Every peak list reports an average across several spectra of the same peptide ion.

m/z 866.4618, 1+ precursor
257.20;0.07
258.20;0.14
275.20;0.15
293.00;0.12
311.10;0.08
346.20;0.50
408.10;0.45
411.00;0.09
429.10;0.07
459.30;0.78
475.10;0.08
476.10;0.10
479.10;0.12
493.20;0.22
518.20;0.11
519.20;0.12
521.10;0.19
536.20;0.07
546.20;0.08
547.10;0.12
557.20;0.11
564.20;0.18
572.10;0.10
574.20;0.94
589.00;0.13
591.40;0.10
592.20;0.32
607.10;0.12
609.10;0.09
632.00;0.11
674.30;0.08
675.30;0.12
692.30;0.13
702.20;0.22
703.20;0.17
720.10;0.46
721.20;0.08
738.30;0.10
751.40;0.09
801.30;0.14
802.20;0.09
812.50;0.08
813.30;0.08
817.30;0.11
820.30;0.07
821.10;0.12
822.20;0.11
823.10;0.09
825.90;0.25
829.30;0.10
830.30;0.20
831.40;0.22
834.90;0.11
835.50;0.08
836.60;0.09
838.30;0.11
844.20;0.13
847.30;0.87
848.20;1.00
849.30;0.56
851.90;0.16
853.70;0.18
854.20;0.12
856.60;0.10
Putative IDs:
* EYDLAKK (prob. 0.98)
Modified residues: none; Molecular formula: C39H63N9O13; Calculated monoisotopic mass: 865.4545 Da; Order not fixed by the main ion series: E1-Y2
Assignments:
m/z 257.20: y2-H2O
m/z 275.20: y2
m/z 293.00: b2
m/z 346.20: y3
m/z 408.10: b3
m/z 459.30: y4
m/z 493.20: a4
m/z 521.10: b4
m/z 564.20: a5
m/z 574.20: b5-H2O
m/z 592.20: b5
m/z 692.30: a6
m/z 702.20: b6-H2O

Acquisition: The sample material stems from Rattus norvegicus. Fragmentation technique: CID. Expect fragment mass errors of up to 0.5 m/z.